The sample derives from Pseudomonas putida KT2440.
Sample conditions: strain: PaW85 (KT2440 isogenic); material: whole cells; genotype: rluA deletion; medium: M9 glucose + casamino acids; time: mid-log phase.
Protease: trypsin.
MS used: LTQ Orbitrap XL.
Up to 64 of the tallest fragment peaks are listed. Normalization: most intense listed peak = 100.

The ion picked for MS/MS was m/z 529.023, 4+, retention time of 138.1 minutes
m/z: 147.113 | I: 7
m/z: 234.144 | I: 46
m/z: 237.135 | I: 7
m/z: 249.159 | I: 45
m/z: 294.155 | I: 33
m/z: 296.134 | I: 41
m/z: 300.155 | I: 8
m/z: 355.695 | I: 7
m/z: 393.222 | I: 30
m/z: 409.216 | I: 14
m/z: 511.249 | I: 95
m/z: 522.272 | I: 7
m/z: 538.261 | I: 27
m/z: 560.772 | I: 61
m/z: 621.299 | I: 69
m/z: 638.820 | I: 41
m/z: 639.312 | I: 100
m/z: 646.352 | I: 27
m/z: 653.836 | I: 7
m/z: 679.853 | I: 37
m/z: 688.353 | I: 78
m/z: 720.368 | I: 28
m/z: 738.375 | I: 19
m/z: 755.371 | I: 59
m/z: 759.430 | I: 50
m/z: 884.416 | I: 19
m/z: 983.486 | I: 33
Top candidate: GTHLETVVGVHVEPFGGYSK, probability 99%
Elemental formula: C96H145N25O29
Explained intensity: 85%
Source protein: NLPA lipoprotein (plpB, Q88CL5)
Protein positions: 92-111
Organism: Pseudomonas putida
Residues whose order the peaks leave open: G1-H3, G9-V10, P14-F15, G16-Y18
Annotated peaks:
- y(1), 147.113
- y(2), 234.144
- internal VH, 237.135
- internal GVH, 294.155
- b(3), 296.134
- internal VGVH, 393.222
- b(4), 409.216
- y(5), 511.249
- b(5), 538.261
- y(10)++, 560.772
- b(6)-H2O, 621.299
- y(12)++, 638.820
- b(6), 639.312
- b(13)++, 679.853
- y(13)++, 688.353
- b(7)-H2O, 720.368
- b(7), 738.375
- y(7), 755.371
- y(8), 884.416
- y(9), 983.486